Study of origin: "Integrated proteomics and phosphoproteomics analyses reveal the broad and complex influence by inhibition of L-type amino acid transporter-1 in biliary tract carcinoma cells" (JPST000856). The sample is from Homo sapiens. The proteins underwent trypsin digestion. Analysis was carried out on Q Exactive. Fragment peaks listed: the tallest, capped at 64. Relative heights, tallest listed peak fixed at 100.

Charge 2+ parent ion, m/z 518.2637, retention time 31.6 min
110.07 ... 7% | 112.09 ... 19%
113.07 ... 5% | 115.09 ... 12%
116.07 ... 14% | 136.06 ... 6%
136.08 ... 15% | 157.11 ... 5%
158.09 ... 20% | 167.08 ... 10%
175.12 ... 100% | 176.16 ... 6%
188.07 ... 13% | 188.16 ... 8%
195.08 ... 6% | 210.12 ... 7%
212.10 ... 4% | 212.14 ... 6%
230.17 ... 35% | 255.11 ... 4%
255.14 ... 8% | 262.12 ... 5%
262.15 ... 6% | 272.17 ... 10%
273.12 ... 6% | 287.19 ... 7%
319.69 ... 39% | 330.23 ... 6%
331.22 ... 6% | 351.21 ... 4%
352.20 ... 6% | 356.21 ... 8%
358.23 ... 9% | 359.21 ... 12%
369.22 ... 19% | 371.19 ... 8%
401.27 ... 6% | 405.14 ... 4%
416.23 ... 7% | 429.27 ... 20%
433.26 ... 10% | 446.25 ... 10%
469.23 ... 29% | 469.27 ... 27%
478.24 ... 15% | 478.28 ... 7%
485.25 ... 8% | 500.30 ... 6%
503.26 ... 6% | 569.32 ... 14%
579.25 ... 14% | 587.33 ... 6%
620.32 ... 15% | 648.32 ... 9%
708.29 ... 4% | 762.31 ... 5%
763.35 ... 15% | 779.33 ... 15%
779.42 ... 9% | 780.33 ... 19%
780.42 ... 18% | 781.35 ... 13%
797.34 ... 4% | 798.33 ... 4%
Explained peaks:
y1: 175.12
tag ion: 230.17
precursor-H3PO4++: 469.27
y1-NH3: 158.09
b3: 429.27
y3: 369.22
imm R-NH3: 112.09
b5-H3PO4: 569.32
y2: 272.17
b2: 358.23
y2-NH3: 255.14
b1: 287.19
y3-NH3: 352.20
a3: 401.27
b4: 500.30
a2: 330.23
y1-H2O: 157.11
y3-H2O: 351.21
Suggested sequence: [+229.1629]-GAAAS[+79.9663]PPR
Est. probability: 99%
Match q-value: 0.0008
From protein: Protein downstream neighbor of Son (DONSON, Q9NYP3)
Location: 30-37
Species: Homo sapiens
Measured neutral mass: 1034.513 Da